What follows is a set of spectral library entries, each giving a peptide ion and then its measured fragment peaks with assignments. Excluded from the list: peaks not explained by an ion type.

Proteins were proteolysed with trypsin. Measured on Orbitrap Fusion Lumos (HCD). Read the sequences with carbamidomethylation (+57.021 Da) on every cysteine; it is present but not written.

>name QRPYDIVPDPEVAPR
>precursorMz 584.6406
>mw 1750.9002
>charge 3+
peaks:
668.375   999 "y6"
773.396   774 "b6"
880.454   721 "y8"
660.312   552 "b5"
872.464   535 "b7"
334.691   513 "y6(2+)"
136.076   459 "imm(Y)"
440.732   305 "y8(2+)"
442.279   154 "y4"
844.470   139 "a7"
175.120   114 "y1"
783.402   96 "y7"
Posterior probability: 99%

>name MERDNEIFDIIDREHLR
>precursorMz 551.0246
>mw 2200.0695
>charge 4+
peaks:
657.355   999 "y10(2+)"
775.307   537 "b6"
583.820   422 "y9(2+)"
526.306   268 "y8(2+)"
120.081   176 "imm(F)"
713.896   128 "y11(2+)"
888.391   123 "b7"
388.158   114 "b6(2+)"
469.764   99 "y7(2+)"
355.708   98 "y5(2+)"
690.687   95 "y16(3+)"
646.265   68 "b5"
175.120   59 "y1"
747.312   47 "a6"
438.572   43 "y10(3+)"
648.845   38 "y10-NH3(2+)"
648.347   37 "y10-H2O(2+)"
263.104   29 "internal-FD"
758.281   24 "b6-NH3"
647.672   23 "y15(3+)"
379.645   23 "b6-NH3(2+)"
575.309   22 "y9-NH3(2+)"
413.222   22 "y6(2+)"
425.264   21 "y3"
515.223   21 "internal-ERDN"
871.366   19 "b7-NH3"
323.636   18 "b5(2+)"
235.109   15 "internal-FD-CO"
444.700   15 "b7(2+)"
860.396   14 "a7"
1150.486   14 "b9"
233.096   12 "a2"
376.189   12 "internal-IFD"
808.412   11 "y6-NH3"
532.221   11 "b4"
261.091   11 "b2"
778.417   11 "y12(2+)"
Posterior probability: 99%

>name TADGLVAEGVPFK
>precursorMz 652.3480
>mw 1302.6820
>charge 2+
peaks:
391.236   999 "y3"
129.103   713 "y1-H2O"
145.098   701 "a2"
173.093   697 "b2"
120.081   603 "imm(F)"
288.120   439 "b3"
270.109   415 "b3-H2O"
747.405   387 "y7"
846.474   311 "y8"
102.055   290 "imm(E)"
147.113   267 "y1"
440.216   161 "b5-H2O"
676.364   132 "y6"
Posterior probability: 99%

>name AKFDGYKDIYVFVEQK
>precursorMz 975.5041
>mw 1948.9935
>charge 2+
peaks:
129.103   999 "y1-H2O"
136.076   519 "imm(Y)"
200.140   465 "b2"
258.145   432 "y2-NH3"
386.205   432 "y3-H2O"
147.113   430 "y1"
650.352   398 "y5"
275.172   375 "y2"
120.081   352 "imm(F)"
404.215   294 "y3"
462.237   265 "b4"
503.283   261 "y4"
876.440   242 "y14(2+) isotope"
257.162   223 "y2-H2O"
1300.659   215 "b11"
130.087   205 "y1-NH3"
912.481   193 "y7"
966.990   188 "precursor-NH3(2+)"
357.178   185 "internal-VEQ"
1141.591   179 "y9 isotope"
682.319   176 "b6"
201.124   172 "internal-DI-CO"
1140.594   167 "y9"
1038.527   161 "b9"
875.938   155 "y14(2+)"
810.417   144 "b7"
229.119   136 "internal-DI"
258.109   133 "internal-EQ"
749.420   133 "y6"
247.145   130 "internal-VF"
1447.725   122 "b12"
347.209   118 "b3"
Posterior probability: 99%